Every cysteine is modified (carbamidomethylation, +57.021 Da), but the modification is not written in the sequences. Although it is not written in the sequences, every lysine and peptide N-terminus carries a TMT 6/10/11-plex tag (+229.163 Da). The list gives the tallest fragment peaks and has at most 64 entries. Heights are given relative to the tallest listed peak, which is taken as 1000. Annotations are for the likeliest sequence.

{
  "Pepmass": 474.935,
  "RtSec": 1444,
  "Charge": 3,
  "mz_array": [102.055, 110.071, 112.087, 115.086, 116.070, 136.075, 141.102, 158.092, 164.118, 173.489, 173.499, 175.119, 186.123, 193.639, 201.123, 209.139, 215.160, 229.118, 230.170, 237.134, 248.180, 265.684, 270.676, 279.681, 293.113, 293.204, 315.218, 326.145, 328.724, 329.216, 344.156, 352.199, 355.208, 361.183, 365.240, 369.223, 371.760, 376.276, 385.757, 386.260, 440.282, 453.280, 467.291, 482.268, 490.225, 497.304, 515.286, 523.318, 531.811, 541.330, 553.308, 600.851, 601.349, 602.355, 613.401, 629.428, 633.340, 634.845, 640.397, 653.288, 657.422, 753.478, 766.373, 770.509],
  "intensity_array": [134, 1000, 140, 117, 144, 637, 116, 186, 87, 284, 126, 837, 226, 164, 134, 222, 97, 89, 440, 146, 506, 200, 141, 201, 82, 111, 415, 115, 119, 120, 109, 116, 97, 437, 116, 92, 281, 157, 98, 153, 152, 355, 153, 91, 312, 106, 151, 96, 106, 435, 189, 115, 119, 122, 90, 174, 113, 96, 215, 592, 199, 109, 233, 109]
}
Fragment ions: y1 at 175.119; imm(Y) at 136.075; y5 at 653.288; cleaved tag at 230.170; y3 at 361.183; b3-NH3 at 541.330; y4 at 490.225; y6 at 766.373; b4-NH3 at 640.397; b3^2+ at 279.681; b4 at 657.422; y1-NH3 at 158.092; a4 at 629.428; b1^2+ at 193.639; b6^2+ at 467.291; b2-NH3 at 440.282; b3-H2O^2+ at 270.676; imm(R-NH3) at 112.087; imm(E) at 102.055; int TV at 201.123; b4^2+ at 329.216; y3-NH3 at 344.156; b5 at 770.509; b5-NH3 at 753.478; b7^2+ at 531.811; b5^2+ at 385.757; int YE at 293.113
Best match: RATVIYEGER - 99%
PTMs: only the fixed ones; Chemical formula: C59[13C]4H104N17[15N]O19; Calculated mass: 1421.7830 Da; Backbone bonds with an ion: 7 of 9; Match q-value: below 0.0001

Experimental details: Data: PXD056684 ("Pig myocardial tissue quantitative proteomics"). The sample is from Sus scrofa domesticus. Sample details: strain: Large White; material: myocardial tissue. Proteins were cut into peptides with trypsin. Fragmentation: HCD; instrument: Orbitrap Fusion.